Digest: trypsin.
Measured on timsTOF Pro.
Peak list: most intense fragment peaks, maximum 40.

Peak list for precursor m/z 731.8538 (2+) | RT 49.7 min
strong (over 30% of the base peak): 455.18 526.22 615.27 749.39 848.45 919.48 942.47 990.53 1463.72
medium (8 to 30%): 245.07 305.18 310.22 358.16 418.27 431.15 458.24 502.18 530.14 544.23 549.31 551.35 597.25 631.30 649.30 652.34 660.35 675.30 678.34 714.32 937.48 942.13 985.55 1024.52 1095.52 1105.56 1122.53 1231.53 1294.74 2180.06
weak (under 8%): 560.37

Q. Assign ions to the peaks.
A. y3 305.18; y4 418.27; y5 549.31; y6 678.34; y7 749.39; y8 848.45; y9 919.48; y10 990.53; y11 1105.56; b2 245.07; b3 358.16; b5 544.23; b6 615.27; b7 714.32; y6-H2O 660.35; b4-H2O 455.18; b5-H2O 526.22; b6-H2O 597.25

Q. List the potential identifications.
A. EDLDAAVAEMLASK, 0.99

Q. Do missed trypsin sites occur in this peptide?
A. Missed cleavages: none.

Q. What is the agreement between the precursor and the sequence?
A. Taking 731.8583 as the calculated m/z, the error equals -6.2 ppm.

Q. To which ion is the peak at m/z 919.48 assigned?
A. Peak at m/z 919.48, assigned y9: the last 9 residues (AVAEMLASK), charge 1+.

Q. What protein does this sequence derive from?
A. Acetolactate synthase (BKM63_18015, A0A1J7BPY2), residues 521 to 534 (shared; other genes: 1).